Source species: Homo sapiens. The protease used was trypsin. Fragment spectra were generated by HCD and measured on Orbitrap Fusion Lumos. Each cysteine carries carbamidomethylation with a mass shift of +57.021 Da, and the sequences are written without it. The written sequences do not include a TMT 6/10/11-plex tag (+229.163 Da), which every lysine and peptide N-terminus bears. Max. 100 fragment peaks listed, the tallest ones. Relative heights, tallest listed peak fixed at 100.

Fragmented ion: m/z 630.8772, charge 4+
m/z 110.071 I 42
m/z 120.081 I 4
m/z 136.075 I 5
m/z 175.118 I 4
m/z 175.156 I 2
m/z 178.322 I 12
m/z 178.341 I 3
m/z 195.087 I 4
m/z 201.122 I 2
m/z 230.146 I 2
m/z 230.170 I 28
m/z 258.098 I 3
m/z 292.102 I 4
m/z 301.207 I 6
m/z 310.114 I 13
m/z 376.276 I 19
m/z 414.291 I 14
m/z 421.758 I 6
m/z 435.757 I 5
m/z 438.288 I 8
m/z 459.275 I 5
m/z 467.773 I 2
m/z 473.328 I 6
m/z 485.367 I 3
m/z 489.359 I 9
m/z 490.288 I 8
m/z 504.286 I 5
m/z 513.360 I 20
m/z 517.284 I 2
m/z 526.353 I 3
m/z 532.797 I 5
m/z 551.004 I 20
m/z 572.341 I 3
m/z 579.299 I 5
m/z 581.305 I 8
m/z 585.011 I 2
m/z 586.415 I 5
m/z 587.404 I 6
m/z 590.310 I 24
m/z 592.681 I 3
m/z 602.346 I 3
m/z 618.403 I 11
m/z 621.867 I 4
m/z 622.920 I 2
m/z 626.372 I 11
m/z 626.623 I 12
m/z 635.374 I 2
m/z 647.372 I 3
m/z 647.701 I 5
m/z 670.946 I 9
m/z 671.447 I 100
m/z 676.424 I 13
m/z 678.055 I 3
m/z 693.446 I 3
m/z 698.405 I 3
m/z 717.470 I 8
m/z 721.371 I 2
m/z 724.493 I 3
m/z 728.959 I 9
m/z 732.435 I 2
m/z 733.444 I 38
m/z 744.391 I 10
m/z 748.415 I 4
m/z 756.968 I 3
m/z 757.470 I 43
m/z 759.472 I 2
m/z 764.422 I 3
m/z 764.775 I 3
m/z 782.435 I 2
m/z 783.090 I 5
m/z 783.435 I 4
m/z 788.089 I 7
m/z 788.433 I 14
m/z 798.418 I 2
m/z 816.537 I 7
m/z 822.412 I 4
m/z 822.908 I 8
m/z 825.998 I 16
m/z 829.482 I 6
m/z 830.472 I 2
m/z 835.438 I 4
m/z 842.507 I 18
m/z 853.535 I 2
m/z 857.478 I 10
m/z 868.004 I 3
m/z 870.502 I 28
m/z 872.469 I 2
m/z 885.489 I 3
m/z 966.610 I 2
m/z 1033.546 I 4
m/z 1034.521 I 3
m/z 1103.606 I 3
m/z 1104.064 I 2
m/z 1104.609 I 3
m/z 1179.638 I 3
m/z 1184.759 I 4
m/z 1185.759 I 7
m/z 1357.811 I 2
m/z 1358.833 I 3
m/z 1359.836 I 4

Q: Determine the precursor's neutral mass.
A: Result 2519.480 Da; calc: (m/z − 1.00728) × 4.

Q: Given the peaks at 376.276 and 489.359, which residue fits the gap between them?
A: Difference 113.083, in line with leucine or isoleucine (L/I) (residue mass 113.084).

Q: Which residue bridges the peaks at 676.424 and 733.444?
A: Gap: 57.020 | Match: glycine (G) | Residue mass: 57.021

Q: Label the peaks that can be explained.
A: 376.28 y1 +K, 489.36 y2 +L, 618.40 y3 +E, 717.47 y4 +V, 816.54 y5 +V, 587.40 y6++ +K, 622.92 y7++ +A, 671.45 y8++ +P, 728.96 y9++ +D, 757.47 y10++ +G, 826.00 y11++ +H, 551.00 y11+++, 301.21 b1 +A, 414.29 b2 +L, 513.36 b3 +V, 676.42 b4 +Y, 733.44 b5 +G, 870.50 b6 +H, 435.76 b6++, 504.29 b7++ +H, 532.80 b8++ +G, 590.31 b9++ +D, 678.06 b15+++, 581.31 b9-H2O++, 485.37 a3, 842.51 a6, 626.37 p-H2O++++, 626.62 p-NH3++++, 195.09 internal GH, 310.11 internal HGD, 526.35 internal PAK, 724.49 internal PAKVV, 853.54 internal PAKVVE, 110.07 imm H, 136.08 imm Y, 230.17 tag ion

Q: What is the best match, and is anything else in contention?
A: ALVYGHHGDPAKVVELK
Probability: 99%

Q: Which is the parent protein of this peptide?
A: Enoyl-[acyl-carrier-protein] reductase, mitochondrial (MECR, Q9BV79), residues 45 to 61.

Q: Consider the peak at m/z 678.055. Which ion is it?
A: The ion at m/z 678.055 is b15+++, corresponding to the first 15 residues (ALVYGHHGDPAKVVE), charge 3+.

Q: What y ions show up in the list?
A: y1, y2, y3, y4, y5, y6, y7, y8, y9, y10 and y11.

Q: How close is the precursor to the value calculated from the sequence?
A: The calculated m/z is 630.8781, so the error is -1.4 ppm.